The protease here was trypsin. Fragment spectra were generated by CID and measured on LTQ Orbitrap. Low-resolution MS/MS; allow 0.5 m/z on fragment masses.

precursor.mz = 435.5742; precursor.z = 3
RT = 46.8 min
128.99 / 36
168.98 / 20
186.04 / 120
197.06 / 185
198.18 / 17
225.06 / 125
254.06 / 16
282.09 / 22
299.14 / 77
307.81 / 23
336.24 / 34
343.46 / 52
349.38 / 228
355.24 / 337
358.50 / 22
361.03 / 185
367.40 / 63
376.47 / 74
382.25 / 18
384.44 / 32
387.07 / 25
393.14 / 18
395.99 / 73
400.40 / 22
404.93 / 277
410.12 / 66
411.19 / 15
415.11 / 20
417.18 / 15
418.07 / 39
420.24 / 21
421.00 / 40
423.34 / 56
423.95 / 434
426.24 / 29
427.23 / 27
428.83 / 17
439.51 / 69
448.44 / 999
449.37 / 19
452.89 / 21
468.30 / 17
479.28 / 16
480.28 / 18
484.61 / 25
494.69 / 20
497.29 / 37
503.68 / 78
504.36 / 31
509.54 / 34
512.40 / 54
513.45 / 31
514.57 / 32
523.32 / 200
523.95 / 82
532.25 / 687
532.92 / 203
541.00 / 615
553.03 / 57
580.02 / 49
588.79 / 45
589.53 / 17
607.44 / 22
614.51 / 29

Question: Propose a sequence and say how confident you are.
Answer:
1. [Gln->pyro-Glu]-QIGQSGHTIRPK - 99%

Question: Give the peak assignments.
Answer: 448.44: y8++; 541.00: y10++; 404.93: y7++; 197.06: a2; 361.03: y10+++; 225.06: b2; 410.12: b4; 512.40: y9++; 497.29: b5; 614.51: y5; 400.40: y3; 282.09: b3; 411.19: b4 isotope

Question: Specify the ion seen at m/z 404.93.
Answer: m/z 404.93: y7++, the last 7 residues (GHTIRPK), charge 2+.